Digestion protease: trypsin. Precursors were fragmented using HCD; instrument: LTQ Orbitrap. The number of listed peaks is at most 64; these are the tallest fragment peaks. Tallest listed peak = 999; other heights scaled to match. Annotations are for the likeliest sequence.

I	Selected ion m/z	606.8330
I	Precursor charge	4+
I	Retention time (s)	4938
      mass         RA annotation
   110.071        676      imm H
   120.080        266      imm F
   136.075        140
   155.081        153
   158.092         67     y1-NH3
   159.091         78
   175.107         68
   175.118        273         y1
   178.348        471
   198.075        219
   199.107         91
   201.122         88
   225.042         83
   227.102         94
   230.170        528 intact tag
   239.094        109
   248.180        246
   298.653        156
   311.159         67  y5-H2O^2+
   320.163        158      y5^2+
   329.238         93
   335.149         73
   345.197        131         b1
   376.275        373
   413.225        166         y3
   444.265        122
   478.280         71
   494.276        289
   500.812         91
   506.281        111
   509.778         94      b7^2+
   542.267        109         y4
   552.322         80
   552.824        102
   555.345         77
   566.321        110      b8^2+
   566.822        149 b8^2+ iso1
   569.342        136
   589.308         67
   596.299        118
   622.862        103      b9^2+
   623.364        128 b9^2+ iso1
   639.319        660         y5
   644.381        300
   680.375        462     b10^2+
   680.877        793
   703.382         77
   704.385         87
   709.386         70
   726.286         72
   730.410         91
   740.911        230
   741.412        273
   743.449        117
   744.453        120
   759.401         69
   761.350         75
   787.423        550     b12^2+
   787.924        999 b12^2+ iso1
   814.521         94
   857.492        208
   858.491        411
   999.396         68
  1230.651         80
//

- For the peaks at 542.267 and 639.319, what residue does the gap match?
  Taking the difference yields 97.052, in agreement with proline (P), residue mass 97.053.

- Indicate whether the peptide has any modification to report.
  Reportable modification: yes; a TMT 6/10/11-plex tag on the N-terminus.

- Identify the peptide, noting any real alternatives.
  * (tmt)-DFRPVSSIIDVDLVPETHR (0.99)

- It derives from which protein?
  Partitioning defective 6 homolog gamma (PARD6G, Q9BYG4, Homo sapiens), residues 139 to 157.

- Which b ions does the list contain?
  b1, b7, b8, b9, b10 and b12.

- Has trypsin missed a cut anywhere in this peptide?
  No missed cleavages.